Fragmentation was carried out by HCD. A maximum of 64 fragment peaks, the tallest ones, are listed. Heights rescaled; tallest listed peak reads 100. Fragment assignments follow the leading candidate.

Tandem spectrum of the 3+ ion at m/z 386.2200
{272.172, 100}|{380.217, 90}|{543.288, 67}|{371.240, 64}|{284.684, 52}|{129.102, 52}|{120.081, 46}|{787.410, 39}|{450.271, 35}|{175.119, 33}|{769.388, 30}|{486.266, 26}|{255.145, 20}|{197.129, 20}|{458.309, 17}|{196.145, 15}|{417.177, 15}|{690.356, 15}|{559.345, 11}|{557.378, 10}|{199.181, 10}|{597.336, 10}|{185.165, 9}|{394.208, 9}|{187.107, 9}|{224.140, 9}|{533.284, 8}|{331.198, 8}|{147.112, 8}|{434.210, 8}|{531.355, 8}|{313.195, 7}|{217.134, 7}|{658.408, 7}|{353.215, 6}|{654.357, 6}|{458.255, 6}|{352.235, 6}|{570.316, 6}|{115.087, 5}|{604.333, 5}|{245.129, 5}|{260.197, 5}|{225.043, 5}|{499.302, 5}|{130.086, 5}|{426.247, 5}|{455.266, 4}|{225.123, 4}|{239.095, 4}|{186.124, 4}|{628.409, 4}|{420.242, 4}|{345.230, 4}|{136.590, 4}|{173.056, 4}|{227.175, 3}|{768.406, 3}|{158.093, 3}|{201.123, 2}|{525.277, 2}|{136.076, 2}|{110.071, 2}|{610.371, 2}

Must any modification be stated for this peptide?
The answer is no.

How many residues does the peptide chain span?
10 amino acid residues.

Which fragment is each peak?
mz,ion
175.119,y1 +R
272.172,y2 +P
136.590,y2++
371.240,y3 +V
186.124,y3++
486.266,y4 +D
543.288,y5 +G
690.356,y6 +F
787.410,y7 +P
394.208,y7++
458.255,y8++ +K
158.093,y1-NH3
255.145,y2-NH3
525.277,y5-H2O
224.140,b2-H2O
225.123,b2-NH3
352.235,b3-H2O
353.215,b3-NH3
450.271,b4-NH3
597.336,b5-NH3
654.357,b6-NH3
768.406,b7-H2O
769.388,b7-NH3
380.217,prec-H2O+++
173.056,int GD
197.129,int VP
217.134,int PF-CO
245.129,int PF
417.177,int PFGD
120.081,F immonium

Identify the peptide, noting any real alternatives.
QLKPFGDVPR - very strong, 99%

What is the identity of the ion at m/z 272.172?
m/z 272.172 is identified as y2, representing the last 2 residues (PR), charge 1+.

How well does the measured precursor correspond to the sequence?
The error is -1.6 ppm relative to the theoretical m/z of 386.2206.

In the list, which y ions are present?
y1, y2, y3, y4, y5, y6, y7 and y8.

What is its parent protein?
Glypican-4 (GPC4, O75487), residues 196 to 205; it is shared, with other genes numbering 1.